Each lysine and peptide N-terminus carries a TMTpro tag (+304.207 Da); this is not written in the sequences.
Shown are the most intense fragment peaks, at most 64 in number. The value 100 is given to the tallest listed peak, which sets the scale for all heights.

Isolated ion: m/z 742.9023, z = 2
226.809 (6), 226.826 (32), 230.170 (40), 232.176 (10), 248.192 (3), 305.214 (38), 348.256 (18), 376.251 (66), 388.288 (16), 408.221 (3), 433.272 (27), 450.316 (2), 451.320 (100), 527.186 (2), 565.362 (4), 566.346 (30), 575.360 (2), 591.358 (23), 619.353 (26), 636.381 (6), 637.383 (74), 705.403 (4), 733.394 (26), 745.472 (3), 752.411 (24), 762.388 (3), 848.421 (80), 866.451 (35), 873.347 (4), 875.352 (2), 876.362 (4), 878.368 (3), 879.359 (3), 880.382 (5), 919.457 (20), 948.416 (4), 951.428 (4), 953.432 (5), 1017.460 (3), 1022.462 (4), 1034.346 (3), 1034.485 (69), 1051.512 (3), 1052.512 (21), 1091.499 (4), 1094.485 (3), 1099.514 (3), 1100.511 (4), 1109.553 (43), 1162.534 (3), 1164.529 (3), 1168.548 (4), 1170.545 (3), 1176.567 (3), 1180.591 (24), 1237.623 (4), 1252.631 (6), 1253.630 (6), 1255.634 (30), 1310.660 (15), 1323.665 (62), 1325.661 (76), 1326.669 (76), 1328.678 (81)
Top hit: AGWNDADK [99%]
Molecular formula: C53[13C]14H103N13[15N]4O20 | Calculated monoisotopic mass: 1483.7916 Da | From protein: ABC-type Dipeptide transport protein, periplasmic (dppA, Q6MQU9) | Measured neutral mass: 1483.790 Da
Assigned peaks:
* 305.214 = whole tag
* 348.256 = a1
* 376.251 = b1
* 433.272 = b2
* 451.320 = y1
* 566.346 = y2
* 591.358 = a3
* 619.353 = b3
* 637.383 = y3
* 705.403 = a4
* 733.394 = b4
* 752.411 = y4
* 848.421 = b5
* 866.451 = y5
* 919.457 = b6
* 1017.460 = b7-NH3
* 1034.485 = b7
* 1109.553 = y7

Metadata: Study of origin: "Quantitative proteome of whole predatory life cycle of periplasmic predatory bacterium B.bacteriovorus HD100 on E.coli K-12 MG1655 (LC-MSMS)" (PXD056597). The sample is from Bdellovibrio bacteriovorus HD100. Digestion enzyme: trypsin. MS used: Orbitrap Fusion Lumos.